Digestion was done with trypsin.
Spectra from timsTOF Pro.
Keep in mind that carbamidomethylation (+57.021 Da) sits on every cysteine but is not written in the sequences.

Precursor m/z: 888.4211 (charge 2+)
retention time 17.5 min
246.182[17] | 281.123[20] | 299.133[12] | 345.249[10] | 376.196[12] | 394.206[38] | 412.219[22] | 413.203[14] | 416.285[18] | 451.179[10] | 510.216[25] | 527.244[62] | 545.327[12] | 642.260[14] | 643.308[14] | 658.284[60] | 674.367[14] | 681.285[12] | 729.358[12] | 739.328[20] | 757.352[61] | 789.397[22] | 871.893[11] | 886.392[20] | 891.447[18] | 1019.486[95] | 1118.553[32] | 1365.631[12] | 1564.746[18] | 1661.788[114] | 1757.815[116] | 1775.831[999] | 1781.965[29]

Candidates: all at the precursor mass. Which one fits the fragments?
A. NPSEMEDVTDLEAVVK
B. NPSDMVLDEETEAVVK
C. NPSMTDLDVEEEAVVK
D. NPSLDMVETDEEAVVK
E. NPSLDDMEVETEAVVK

It's D: NPSLDMVETDEEAVVK. Matched b and y fragment ions: 7 for A, 9 for B, 8 for C, 16 for D and 9 for E.

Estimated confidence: 0.99
Marked peaks:
- 246.182: y_2+
- 345.249: y_3+
- 416.285: y_4+
- 545.327: y_5+
- 674.367: y_6+
- 789.397: y_7+
- 1019.486: y_9+
- 1118.553: y_10+
- 1564.746: y_14+
- 1661.788: y_15+
- 299.133: b_3+
- 412.219: b_4+
- 527.244: b_5+
- 658.284: b_6+
- 757.352: b_7+
- 886.392: b_8+
- 281.123: b_3-H2O+
- 394.206: b_4-H2O+
- 510.216: b_5-NH3+
- 729.358: a_7+
- 1775.831: prec+
- 413.203: internal PSLD
- 643.308: internal PSLDMV